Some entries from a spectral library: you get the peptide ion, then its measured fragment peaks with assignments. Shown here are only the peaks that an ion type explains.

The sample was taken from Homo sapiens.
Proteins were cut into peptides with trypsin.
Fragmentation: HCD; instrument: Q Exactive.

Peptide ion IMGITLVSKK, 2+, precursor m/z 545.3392
84.081(6) "K-NH3 immonium"
86.097(100) "L/I immonium"
104.053(7) "M immonium"
129.102(11) "y1-H2O"
147.112(4) "y1"
216.132(7) "SK internal"
217.136(53) "a2"
245.131(13) "b2"
302.151(14) "b3"
362.238(11) "y3"
385.241(5) "GITL internal"
461.307(5) "y4"
488.795(9) "y9^2+"
574.388(5) "y5"
675.440(15) "y6"
845.541(43) "y8"
976.581(15) "y9"
How sure: confident

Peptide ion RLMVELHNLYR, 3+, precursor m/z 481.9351
102.055(12) "E immonium"
110.071(100) "H immonium"
136.075(11) "Y immonium"
158.092(8) "y1-NH3"
175.118(28) "y1"
321.154(9) "y2-NH3"
338.180(8) "y2"
351.686(31) "y5^2+"
401.231(11) "b3"
408.230(8) "y6^2+"
440.246(8) "b7^2+"
451.265(17) "y3"
472.303(7) "a4"
476.262(9) "parent-NH3^3+"
497.267(11) "b8^2+"
500.299(18) "b4"
548.283(7) "y4-NH3"
565.307(68) "y4"
601.345(17) "a5"
629.341(69) "b5"
702.365(28) "y5"
714.433(16) "a6"
742.425(38) "b6"
How sure: confident

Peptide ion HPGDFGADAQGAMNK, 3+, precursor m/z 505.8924
110.071(18) "H immonium"
120.081(13) "F immonium"
129.102(100) "y1-H2O"
130.086(26) "y1-NH3"
147.112(36) "y1"
235.118(29) "b2"
261.157(20) "y2"
520.253(43) "y5"
611.257(30) "b6"
631.280(16) "y6-NH3"
682.293(12) "b7"
779.311(19) "b8-H2O"
797.317(28) "b8"
How sure: confident

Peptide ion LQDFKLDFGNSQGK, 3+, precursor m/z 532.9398
120.081(38) "F immonium"
129.102(100) "y1-H2O"
130.086(6) "y1-NH3"
147.112(11) "y1"
204.134(25) "y2"
225.122(13) "b2-NH3"
242.149(17) "b2"
244.092(11) "QD internal"
276.170(15) "FK internal"
315.164(10) "y3-NH3"
332.192(9) "y3"
419.224(18) "y4"
504.281(20) "DFKL internal"
547.286(16) "y10^2+"
573.265(6) "y6-NH3"
590.288(41) "y6"
615.313(15) "b5-NH3"
620.820(13) "y11^2+"
678.334(12) "y12^2+"
733.356(15) "y13-H2O^2+"
733.849(30) "y13-NH3^2+"
737.355(44) "y7"
742.356(8) "y13^2+"
835.351(8) "y8-NH3"
852.381(58) "y8"
965.464(59) "y9"
1093.551(10) "y10"
How sure: confident